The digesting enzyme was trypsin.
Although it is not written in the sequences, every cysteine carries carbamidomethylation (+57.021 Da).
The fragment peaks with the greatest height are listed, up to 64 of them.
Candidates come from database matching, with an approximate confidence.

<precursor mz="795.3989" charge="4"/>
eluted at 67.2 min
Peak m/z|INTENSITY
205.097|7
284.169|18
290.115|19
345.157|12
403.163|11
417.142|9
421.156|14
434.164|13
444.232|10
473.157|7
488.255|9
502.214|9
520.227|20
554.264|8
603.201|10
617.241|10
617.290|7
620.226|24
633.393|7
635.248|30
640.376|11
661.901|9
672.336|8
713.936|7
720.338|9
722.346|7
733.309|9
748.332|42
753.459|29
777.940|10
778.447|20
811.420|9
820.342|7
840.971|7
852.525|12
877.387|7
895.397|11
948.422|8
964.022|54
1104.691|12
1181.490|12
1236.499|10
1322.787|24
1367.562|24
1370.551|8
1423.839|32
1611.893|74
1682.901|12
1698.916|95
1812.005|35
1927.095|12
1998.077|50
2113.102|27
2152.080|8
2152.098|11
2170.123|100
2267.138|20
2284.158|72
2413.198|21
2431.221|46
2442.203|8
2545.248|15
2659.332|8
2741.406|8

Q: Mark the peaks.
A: 284.169 = y2; 640.376 = y6; 753.459 = y7; 852.525 = y8; 633.393 = y12++; 1322.787 = y13; 661.901 = y13++; 1423.839 = y14; 777.940 = y15++; 1611.893 = y16; 1698.916 = y17; 1812.005 = y18; 964.022 = y19++; 1998.077 = y20; 2113.102 = y21; 2170.123 = y22; 2284.158 = y23; 2431.221 = y24; 2659.332 = y26; 290.115 = b3; 421.156 = b4; 520.227 = b5; 635.248 = b6; 748.332 = b7; 895.397 = b8; 1181.490 = b11; 1367.562 = b13; 840.971 = y17-H2O++; 2152.098 = y22-H2O; 2267.138 = y23-NH3; 2413.198 = y24-H2O; 2741.406 = y27-NH3; 502.214 = b5-H2O; 617.241 = b6-H2O; 877.387 = b8-H2O; 205.097 = a2; 720.338 = a7; 403.163 = int(GMVD); 434.164 = int(FNGD)

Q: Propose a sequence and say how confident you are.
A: TMGMVDIFNGDADLSGMTGSRGLVLSGVLHK
Match confidence: 99%
Runners-up: none in contention